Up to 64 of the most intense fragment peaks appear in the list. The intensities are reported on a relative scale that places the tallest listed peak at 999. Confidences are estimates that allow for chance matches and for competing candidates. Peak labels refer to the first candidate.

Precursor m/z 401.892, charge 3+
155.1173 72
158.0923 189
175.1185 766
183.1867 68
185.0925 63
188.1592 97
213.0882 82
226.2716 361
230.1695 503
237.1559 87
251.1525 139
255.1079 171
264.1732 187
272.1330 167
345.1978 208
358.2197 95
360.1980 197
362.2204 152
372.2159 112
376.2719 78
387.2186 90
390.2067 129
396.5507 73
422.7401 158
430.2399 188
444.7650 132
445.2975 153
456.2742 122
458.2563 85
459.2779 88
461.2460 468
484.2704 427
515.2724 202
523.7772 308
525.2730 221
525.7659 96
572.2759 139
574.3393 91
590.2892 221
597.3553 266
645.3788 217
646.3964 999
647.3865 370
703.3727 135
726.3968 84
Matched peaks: y1-NH3 (158.0923); y1 (175.1185); tag ion (230.1695); b2^2 (251.1525); y2-NH3 (272.1330); b1 (345.1978); y3 (360.1980); b4^2 (372.2159); b5^2 (422.7401); y7^2 (430.2399); b6^2 (458.2563); y4 (461.2460); b2-NH3 (484.2704); y5-H2O (572.2759); y5 (590.2892); b3-NH3 (597.3553); y6 (703.3727); b4-NH3 (726.3968)
Possible sequences:
1) (tmt)-DRLETANR (prob. 99%)
Modifications: a TMT 6/10/11-plex tag on the N-terminus; Calculated monoisotopic mass: 1202.6570 Da; Matched intensity: 48%; Bonds covered: 7 of 7; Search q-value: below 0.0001; Observed mass: 1202.654 Da

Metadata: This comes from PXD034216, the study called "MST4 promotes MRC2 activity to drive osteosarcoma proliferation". The sample analysed here came from Homo sapiens. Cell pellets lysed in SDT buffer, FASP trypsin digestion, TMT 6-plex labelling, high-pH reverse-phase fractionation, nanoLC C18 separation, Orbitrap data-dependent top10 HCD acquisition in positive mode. Sample details: strain: SaOS-2; material: osteosarcoma cells; tmt mix: MST4 overexpression and empty vector control, three replicates each. Proteins were subjected to digestion with trypsin. Measured on Orbitrap Fusion (HCD).